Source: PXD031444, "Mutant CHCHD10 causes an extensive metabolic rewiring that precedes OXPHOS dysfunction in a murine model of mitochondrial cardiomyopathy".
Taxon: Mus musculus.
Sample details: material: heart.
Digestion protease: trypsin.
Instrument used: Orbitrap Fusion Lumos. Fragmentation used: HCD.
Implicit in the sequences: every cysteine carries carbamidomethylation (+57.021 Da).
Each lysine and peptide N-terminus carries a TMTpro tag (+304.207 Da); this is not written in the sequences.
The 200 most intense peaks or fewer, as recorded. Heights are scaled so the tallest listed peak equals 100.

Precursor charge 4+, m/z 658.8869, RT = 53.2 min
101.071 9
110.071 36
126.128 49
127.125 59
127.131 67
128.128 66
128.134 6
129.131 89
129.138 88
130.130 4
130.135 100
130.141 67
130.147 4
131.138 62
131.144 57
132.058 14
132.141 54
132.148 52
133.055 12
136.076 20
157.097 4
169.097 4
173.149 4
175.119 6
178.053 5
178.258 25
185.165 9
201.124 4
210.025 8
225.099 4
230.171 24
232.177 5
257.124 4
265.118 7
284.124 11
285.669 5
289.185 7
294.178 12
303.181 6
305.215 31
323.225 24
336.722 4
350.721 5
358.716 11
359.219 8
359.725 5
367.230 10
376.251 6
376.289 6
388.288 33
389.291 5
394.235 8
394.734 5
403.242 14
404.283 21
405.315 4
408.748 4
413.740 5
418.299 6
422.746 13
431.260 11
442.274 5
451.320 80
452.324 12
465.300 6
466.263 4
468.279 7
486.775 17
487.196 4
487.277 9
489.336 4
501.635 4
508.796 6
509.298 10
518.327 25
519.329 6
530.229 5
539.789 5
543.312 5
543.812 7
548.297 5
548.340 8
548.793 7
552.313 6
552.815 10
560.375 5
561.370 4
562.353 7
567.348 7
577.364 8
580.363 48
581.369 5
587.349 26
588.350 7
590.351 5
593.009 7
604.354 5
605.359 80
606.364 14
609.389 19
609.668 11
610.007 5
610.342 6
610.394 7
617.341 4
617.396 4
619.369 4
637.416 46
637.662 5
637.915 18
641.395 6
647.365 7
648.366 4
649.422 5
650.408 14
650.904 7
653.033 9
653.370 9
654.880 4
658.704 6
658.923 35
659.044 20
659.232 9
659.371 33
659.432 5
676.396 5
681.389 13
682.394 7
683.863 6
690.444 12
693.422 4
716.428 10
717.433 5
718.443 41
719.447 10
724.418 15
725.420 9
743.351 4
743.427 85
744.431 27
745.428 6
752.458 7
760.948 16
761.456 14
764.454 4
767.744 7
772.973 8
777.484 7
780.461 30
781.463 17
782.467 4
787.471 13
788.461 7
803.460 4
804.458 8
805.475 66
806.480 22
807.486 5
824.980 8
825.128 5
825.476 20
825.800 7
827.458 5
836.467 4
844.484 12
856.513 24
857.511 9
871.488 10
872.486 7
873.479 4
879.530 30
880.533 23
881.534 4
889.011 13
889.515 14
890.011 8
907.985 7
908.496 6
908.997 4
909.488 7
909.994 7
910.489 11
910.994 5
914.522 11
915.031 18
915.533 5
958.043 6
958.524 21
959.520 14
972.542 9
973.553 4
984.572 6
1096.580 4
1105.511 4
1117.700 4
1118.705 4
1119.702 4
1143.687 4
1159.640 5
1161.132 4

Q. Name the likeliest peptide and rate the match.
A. VNSLSPADKQQIYEK (99%)

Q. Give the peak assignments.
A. 451.32 -> y1, 580.36 -> y2, 743.43 -> y3, 856.51 -> y4, 984.57 -> y5, 772.97 -> y7++, 914.52 -> y10++, 958.04 -> y11++, 404.28 -> b1, 518.33 -> b2, 605.36 -> b3, 718.44 -> b4, 805.48 -> b5, 760.95 -> b9++, 824.98 -> b10++, 889.01 -> b11++, 562.35 -> y2-H2O, 725.42 -> y3-H2O, 764.45 -> y7-NH3++, 587.35 -> b3-H2O, 787.47 -> b5-H2O, 376.29 -> a1, 577.36 -> a3, 690.44 -> a4, 777.48 -> a5, 169.10 -> int. PA, 201.12 -> int. SL, 257.12 -> int. QQ, 284.12 -> int. PAD, 548.34 -> int. DK, 561.37 -> int. KQ, 676.40 -> int. DKQ, 716.43 -> int. PADK, 804.46 -> int. DKQQ, 844.48 -> int. PADKQ, 972.54 -> int. PADKQQ, 101.07 -> imm. Q, 136.08 -> imm. Y, 305.22 -> cleaved tag, 126.13 -> tag reporter, 127.13 -> tag reporter, 127.13 -> tag reporter, 128.13 -> tag reporter, 128.13 -> tag reporter, 129.13 -> tag reporter, 129.14 -> tag reporter, 130.13 -> tag reporter, 130.14 -> tag reporter, 130.14 -> tag reporter, 130.15 -> tag reporter, 131.14 -> tag reporter, 131.14 -> tag reporter, 132.14 -> tag reporter, 132.15 -> tag reporter, 452.32 -> y1 iso1, 519.33 -> b2 iso1, 581.37 -> y2 iso1, 588.35 -> b3-H2O iso1, 606.36 -> b3 iso1, 717.43 -> int. PADK iso1, 719.45 -> b4 iso1, 744.43 -> y3 iso1, 745.43 -> y3 iso2, 761.46 -> b9++ iso1, 806.48 -> b5 iso1, 807.49 -> b5 iso2, 857.51 -> y4 iso1, 889.52 -> b11++ iso1, 890.01 -> b11++ iso2, 915.03 -> y10++ iso1, 915.53 -> y10++ iso2, 973.55 -> int. PADKQQ iso1

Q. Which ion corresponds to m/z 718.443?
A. Assignment for m/z 718.443: b4, i.e. the first 4 residues (VNSL), charge 1+.